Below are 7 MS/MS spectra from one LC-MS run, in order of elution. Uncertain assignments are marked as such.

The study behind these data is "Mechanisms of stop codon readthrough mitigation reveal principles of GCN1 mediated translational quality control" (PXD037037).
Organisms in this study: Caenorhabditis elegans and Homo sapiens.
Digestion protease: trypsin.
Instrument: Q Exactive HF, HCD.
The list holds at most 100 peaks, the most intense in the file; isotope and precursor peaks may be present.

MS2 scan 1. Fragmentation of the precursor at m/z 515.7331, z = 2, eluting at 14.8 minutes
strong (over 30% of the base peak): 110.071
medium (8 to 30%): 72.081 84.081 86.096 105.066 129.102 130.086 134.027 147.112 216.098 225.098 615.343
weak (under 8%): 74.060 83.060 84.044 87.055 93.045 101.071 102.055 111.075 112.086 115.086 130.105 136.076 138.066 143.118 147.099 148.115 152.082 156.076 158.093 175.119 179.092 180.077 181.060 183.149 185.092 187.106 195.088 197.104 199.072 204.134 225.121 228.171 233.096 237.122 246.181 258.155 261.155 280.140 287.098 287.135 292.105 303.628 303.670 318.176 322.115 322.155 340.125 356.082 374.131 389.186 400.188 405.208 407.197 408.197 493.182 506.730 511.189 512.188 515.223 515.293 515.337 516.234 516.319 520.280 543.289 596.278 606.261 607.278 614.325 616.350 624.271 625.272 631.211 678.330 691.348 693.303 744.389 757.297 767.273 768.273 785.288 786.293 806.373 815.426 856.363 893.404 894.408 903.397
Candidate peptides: no confident match

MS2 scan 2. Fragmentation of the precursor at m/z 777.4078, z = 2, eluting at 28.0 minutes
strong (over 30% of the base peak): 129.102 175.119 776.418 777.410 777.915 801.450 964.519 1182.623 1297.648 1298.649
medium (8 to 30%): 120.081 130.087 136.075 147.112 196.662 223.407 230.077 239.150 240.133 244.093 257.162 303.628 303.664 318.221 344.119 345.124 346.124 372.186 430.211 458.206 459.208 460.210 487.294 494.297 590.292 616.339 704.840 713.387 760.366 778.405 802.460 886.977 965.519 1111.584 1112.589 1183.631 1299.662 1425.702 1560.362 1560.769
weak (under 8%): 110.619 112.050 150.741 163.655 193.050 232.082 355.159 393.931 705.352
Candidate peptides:
- KQDAFYK[Carbamidomethyl]EQLAR, probability 75%
Fragment ions: 120.081 [Imm-F]; 136.075 [Imm-Y]; 175.119 [y1]; 239.150 [b2-H2O]; 240.133 [b2-NH3]; 244.093 [int. QD]; 257.162 [b2]; 355.159 [b3-NH3]; 372.186 [b3]; 487.294 [y4]; 590.292 [b5]; 616.339 [y5]; 704.840 [y11-NH3++]; 801.450 [y6]; 802.460 [y6 isotope]; 964.519 [y7]; 965.519 [y7 isotope]; 1111.584 [y8]; 1112.589 [y8 isotope]; 1182.623 [y9]; 1183.631 [y9 isotope]; 1297.648 [y10]; 1298.649 [y10 isotope]; 1299.662 [y10 2nd isotope]; 1425.702 [y11]

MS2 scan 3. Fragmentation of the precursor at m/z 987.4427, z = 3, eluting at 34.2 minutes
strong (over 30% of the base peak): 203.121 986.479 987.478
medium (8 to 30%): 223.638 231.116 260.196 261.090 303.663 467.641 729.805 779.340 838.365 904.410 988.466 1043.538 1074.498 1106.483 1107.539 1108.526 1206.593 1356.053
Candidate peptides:
- VMETSAQSSGDHQEQHVSVQEM[Oxidation]QELK picked at isotope +2, probability 55%
Fragment ions: 203.121 [a2]; 231.116 [b2]; 260.196 [y2]; 261.090 [int. ME]; 904.410 [y7-NH3]; 1043.538 [y9-CH4SO]; 1074.498 [y19-CH4SO++]; 1106.483 [y19++]; 1107.539 [y9]; 1206.593 [y10]

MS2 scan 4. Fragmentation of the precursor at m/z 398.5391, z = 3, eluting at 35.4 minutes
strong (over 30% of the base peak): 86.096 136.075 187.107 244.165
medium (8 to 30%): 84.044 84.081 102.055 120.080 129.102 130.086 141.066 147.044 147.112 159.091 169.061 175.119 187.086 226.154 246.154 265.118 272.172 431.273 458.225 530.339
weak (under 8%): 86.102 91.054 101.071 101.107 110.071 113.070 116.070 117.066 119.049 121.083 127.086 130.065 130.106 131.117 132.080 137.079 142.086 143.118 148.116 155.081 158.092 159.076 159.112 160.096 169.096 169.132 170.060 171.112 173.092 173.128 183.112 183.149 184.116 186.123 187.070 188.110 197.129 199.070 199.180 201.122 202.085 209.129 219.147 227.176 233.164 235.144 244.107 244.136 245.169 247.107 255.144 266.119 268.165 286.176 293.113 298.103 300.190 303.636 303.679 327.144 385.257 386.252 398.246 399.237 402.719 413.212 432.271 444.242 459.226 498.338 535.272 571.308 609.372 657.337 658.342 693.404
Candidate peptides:
- TALSAVDMTQR picked at isotope +1, probability 30%
Fragment ions: 84.044 [Imm-Q-NH3]; 86.096 [Imm-L/I]; 101.071 [Imm-Q]; 155.081 [b2-H2O]; 158.092 [y1-NH3]; 173.092 [b2]; 175.119 [y1]; 268.165 [b3-H2O]; 286.176 [b3]; 444.242 [b5]; 535.272 [y4]; 658.342 [b7]

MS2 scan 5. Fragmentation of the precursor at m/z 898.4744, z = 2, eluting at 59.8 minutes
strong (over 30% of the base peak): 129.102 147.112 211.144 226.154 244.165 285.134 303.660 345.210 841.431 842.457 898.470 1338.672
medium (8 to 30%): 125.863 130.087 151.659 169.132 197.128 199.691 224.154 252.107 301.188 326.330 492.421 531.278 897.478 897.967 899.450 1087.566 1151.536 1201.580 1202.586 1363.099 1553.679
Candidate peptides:
- IPVFHNGSTPTLGETPK picked at isotope +1, probability 99%
Calculated monoisotopic mass: 1793.9312 Da | Bonds covered: 9 of 16 | Protein match: Sodium bicarbonate cotransporter 3 (SLC4A7, Q9Y6M7) | Residues: 549-565
Fragment ions: 129.102 [y1-H2O]; 130.087 [y1-NH3]; 147.112 [y1]; 169.132 [int. PV-CO]; 197.128 [int. PV]; 211.144 [b2]; 226.154 [y2-H2O]; 244.165 [y2]; 252.107 [int. HN]; 285.134 [int. FH]; 345.210 [y3]; 531.278 [y5]; 841.431 [y16++]; 842.457 [y8]; 897.967 [prec++]; 898.470 [prec++ isotope]; 1087.566 [y11]; 1338.672 [y13]

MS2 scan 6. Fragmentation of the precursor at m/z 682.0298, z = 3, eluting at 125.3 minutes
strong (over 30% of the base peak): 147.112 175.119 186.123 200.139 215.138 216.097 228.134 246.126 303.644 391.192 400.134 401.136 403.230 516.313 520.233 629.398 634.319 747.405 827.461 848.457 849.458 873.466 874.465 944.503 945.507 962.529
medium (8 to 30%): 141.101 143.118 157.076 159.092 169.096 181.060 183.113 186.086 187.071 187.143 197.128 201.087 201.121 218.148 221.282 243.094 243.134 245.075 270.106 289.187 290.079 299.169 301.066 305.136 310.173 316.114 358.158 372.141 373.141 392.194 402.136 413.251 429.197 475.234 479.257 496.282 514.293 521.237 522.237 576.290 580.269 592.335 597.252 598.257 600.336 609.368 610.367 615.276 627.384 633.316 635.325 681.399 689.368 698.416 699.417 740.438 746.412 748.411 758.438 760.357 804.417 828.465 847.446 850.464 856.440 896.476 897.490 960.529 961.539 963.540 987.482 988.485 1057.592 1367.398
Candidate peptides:
- NIK[Carbamidomethyl]TIAEC[Carbamidomethyl]LADELINAAK, probability 90%
Calculated monoisotopic mass: 2043.0670 Da | Bonds covered: 16 of 17 | Protein match: Small ribosomal subunit protein uS7 (RPS5, P46782) | Residues: 165-182
Fragment ions: 147.112 [y1]; 200.139 [a2]; 201.121 [y2-NH3]; 218.148 [y2]; 228.134 [b2]; 289.187 [y3]; 299.169 [int. INA]; 316.114 [int. ADE]; 358.158 [int. DEL]; 403.230 [y4]; 413.251 [b3]; 429.197 [int. LADE]; 496.282 [b4-H2O]; 514.293 [b4]; 516.313 [y5]; 609.368 [b5-H2O]; 610.367 [b5-H2O isotope]; 627.384 [b5]; 629.398 [y6]; 698.416 [b6]; 699.417 [b6 isotope]; 758.438 [y7]; 827.461 [b7]; 828.465 [b7 isotope]; 856.440 [y8-NH3]; 873.466 [y8]; 874.465 [y8 isotope]; 944.503 [y9]; 945.507 [y9 isotope]; 987.482 [b8]; 988.485 [b8 isotope]; 1057.592 [y10]

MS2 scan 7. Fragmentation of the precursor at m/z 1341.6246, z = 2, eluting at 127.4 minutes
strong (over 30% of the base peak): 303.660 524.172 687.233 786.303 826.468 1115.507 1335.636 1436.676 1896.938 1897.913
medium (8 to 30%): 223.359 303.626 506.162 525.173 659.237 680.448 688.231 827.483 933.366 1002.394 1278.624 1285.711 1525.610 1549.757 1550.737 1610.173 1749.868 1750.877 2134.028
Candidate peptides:
- [Formyl]-HGGEDYVFSLLTGYC[Carbamidomethyl]EPPTGVSLR, probability 40%
Fragment ions: 506.162 [b5-H2O]; 524.172 [b5]; 525.173 [b5 isotope]; 659.237 [a6]; 687.233 [b6]; 688.231 [b6 isotope]; 786.303 [b7]; 826.468 [y8]; 933.366 [b8]; 1002.394 [b9-H2O]; 1278.624 [y11]; 1335.636 [y12]; 1436.676 [y13]; 1549.757 [y14]; 1749.868 [y16]; 1750.877 [y16 isotope]; 1896.938 [y17]